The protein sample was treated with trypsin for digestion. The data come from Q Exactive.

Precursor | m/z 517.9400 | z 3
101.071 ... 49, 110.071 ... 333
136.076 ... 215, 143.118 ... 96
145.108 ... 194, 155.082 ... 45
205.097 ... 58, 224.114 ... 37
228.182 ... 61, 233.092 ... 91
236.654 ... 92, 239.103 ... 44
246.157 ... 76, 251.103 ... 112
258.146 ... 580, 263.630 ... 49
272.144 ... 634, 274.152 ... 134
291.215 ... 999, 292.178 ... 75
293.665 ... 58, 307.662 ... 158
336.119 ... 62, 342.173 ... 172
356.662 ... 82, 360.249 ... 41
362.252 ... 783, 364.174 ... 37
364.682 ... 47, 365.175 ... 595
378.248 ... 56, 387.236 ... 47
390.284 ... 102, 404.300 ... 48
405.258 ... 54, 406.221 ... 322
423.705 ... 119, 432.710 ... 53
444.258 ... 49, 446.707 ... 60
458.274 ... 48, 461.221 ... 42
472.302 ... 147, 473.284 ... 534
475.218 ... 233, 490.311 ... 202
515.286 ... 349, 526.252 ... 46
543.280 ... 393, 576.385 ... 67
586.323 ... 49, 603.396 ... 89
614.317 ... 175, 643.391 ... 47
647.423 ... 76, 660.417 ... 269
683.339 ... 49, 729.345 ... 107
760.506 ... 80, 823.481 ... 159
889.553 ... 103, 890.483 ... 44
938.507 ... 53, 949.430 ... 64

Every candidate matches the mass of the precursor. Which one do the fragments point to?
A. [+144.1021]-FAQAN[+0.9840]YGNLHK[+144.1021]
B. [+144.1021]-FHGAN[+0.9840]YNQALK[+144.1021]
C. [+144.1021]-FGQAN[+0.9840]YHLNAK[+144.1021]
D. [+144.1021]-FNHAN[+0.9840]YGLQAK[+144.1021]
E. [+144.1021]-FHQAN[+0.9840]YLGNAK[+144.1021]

[+144.1021]-FNHAN[+0.9840]YGLQAK[+144.1021] (D). Matched b and y ions per candidate: 2 for A, 6 for B, 3 for C, 18 for D and 3 for E.

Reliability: 99%
Identified fragments: 291.215 (y1); 362.252 (y2); 490.311 (y3); 603.396 (y4); 660.417 (y5); 823.481 (y6); 938.507 (y7); 292.178 (b1); 406.221 (b2); 543.280 (b3); 272.144 (b3²⁺); 614.317 (b4); 307.662 (b4²⁺); 729.345 (b5); 365.175 (b5²⁺); 446.707 (b6²⁺); 949.430 (b7); 475.218 (b7²⁺); 472.302 (y3-H2O); 473.284 (y3-NH3); 643.391 (y5-NH3); 526.252 (b3-NH3); 263.630 (b3-NH3²⁺); 356.662 (b5-NH3²⁺); 515.286 (a3); 586.323 (a4); 336.119 (N[+0.9840]YG internal); 101.071 (imm Q); 110.071 (imm H); 136.076 (imm Y); 145.108 (whole tag)